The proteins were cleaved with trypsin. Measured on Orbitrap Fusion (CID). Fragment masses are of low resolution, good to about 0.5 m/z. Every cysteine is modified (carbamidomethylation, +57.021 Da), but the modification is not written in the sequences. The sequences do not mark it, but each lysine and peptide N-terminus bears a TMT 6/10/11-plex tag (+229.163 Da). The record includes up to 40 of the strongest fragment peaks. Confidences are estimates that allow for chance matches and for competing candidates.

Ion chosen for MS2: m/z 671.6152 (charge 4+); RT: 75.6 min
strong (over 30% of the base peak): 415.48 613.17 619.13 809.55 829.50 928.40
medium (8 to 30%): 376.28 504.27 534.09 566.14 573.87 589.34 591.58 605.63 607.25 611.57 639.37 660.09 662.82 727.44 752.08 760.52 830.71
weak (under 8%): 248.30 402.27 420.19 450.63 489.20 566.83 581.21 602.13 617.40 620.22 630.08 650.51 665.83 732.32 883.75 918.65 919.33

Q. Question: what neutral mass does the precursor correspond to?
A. Multiplying (m/z − 1.00728) by 4 gives a neutral mass of 2682.432 Da.

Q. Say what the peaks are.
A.
- y1, 376.28
- y2, 504.27
- y3, 619.13
- y4, 732.32
- y5, 829.50
- y5^2+, 415.48
- y9^2+, 591.58
- b3^2+, 402.27
- b7^2+, 639.37
- b10^2+, 752.08
- b14^2+, 928.40
- y3 iso1, 620.22

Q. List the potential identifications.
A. TKDEEDTAPGPPSAPLDQK
Confidence in the match: 0.99

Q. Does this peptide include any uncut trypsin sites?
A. 1, namely after K2.

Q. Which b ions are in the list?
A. b3, b7, b10 and b14.

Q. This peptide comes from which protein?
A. Ras-related protein Rab-14 (PAPYR_1082, A0ABQ8UUC0), residues 517 to 535.

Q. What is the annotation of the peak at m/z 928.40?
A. The ion at m/z 928.40 is b14^2+, corresponding to the first 14 residues (TKDEEDTAPGPPSA), charge 2+.